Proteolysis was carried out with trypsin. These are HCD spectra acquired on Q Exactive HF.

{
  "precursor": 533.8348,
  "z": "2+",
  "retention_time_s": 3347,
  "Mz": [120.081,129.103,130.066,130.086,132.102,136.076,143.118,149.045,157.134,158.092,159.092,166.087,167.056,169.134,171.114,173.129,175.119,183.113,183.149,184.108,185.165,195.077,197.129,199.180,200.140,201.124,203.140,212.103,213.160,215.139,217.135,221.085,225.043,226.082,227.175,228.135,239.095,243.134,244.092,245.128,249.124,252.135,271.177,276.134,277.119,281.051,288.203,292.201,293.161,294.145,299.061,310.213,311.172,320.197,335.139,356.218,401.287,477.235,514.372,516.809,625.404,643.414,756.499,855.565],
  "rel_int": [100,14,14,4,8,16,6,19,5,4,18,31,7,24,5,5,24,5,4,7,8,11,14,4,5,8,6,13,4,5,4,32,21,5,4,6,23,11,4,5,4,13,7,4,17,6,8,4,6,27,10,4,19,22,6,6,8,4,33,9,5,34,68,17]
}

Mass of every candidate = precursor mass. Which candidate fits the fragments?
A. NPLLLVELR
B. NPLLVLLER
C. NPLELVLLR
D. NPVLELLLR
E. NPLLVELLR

Answer D: NPVLELLLR. b and y ions with a match: 4 for A, 3 for B, 5 for C, 9 for D and 5 for E.

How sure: secure, 99%
Labelled peaks:
- 175.119: y1 +R
- 288.203: y2 +L
- 401.287: y3 +L
- 514.372: y4 +L
- 643.414: y5 +E
- 756.499: y6 +L
- 855.565: y7 +V
- 212.103: b2 +NP
- 311.172: b3 +V
- 158.092: y1-NH3
- 271.177: y2-NH3
- 625.404: y5-H2O
- 195.077: b2-NH3
- 293.161: b3-H2O
- 294.145: b3-NH3
- 184.108: a2
- 310.213: int PVL
- 356.218: int LEL